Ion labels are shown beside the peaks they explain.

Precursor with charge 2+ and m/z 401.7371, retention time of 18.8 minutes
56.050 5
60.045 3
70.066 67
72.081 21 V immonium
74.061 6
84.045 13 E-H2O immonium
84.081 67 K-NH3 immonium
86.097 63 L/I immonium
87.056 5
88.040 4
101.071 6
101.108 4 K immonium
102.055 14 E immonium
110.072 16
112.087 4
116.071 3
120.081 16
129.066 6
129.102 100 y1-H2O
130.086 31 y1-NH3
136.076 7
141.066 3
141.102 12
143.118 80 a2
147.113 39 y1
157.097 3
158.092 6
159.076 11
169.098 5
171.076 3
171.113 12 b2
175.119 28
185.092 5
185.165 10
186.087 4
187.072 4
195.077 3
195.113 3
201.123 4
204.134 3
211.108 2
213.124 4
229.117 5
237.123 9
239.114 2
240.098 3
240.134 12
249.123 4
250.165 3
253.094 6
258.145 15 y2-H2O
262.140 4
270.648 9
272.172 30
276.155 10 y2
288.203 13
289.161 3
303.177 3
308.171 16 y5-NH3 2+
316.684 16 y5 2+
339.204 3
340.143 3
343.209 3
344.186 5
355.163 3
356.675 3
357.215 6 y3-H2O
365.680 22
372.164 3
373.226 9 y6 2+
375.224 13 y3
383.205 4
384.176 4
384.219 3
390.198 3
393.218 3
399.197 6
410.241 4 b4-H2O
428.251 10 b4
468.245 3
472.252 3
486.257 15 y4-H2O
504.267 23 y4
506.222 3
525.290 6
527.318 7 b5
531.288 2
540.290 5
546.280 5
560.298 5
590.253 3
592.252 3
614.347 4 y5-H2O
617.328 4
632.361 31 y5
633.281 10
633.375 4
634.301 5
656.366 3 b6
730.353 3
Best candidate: GLKEVEK (prob. 99%)
Modifications: none; Calculated monoisotopic mass: 801.4596 Da; Precursor mass error: +0.0 ppm; Bond coverage: 6 of 6; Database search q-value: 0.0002; Protein: Creatine kinase U-type, mitochondrial (Ckmt1, P30275); Location: 290-296; Protein's organism: Mus musculus; Stretches of unproven order: none

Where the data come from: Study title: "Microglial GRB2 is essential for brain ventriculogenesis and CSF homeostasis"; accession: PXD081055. The sample was obtained from Mus musculus. Experimental condition: material: whole brain; genotype: wild type (Grb2 fl/fl control). Proteins were proteolysed with trypsin. Spectra were acquired by HCD fragmentation; the instrument was Q Exactive Plus.